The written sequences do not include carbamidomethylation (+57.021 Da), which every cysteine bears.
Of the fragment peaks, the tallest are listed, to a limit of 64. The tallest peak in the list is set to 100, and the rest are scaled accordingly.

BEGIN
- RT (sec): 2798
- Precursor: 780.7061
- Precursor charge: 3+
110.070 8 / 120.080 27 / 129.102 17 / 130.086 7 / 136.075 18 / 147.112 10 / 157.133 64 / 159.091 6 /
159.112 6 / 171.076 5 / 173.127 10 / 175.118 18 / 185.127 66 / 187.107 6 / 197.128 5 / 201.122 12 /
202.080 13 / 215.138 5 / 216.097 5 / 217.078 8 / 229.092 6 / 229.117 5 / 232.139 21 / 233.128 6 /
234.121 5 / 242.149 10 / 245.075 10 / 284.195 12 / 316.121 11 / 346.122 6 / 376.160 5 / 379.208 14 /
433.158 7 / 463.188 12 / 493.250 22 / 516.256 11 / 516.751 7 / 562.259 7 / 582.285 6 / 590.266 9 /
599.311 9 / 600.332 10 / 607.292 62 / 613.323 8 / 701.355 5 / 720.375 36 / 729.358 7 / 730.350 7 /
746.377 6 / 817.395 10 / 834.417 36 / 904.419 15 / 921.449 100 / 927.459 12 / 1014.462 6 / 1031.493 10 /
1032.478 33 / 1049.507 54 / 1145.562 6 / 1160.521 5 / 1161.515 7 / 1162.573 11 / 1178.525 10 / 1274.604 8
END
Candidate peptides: {"AIVSNNFSTDELQSNLNNFGR": "99%"}
Modifications: none
Mass error: -7.6 ppm
Intensity explained: 75%
Neutral mass: 2339.096 Da
Residues the ladder does not order: A1-I2, S4-N6, S8-E11
Fragment matches: 120.080 (imm F), 157.133 (a2), 159.112 (int VS-CO), 175.118 (y1), 185.127 (b2), 187.107 (int VS), 202.080 (int SN), 216.097 (int QS), 217.078 (int TD), 229.092 (int NN), 232.139 (y2), 242.149 (int LQ), 245.075 (int DE), 284.195 (b3), 316.121 (int SNN), 346.122 (int TDE), 376.160 (int NNF), 379.208 (y3), 463.188 (int SNNF), 493.250 (y4), 516.256 (y9-H2O++), 582.285 (b6-NH3), 590.266 (y5-NH3), 599.311 (b6), 607.292 (y5), 720.375 (y6), 729.358 (b7-NH3), 746.377 (b7), 817.395 (y7-NH3), 834.417 (y7), 904.419 (y8-NH3), 921.449 (y8), 1049.507 (y9), 1145.562 (y10-NH3), 1160.521 (b11-H2O), 1161.515 (b11-H2O 13C), 1178.525 (b11)

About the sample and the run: Digestion enzyme: trypsin. Tandem mass spectra were obtained on Orbitrap Exploris 480 by means of HCD fragmentation.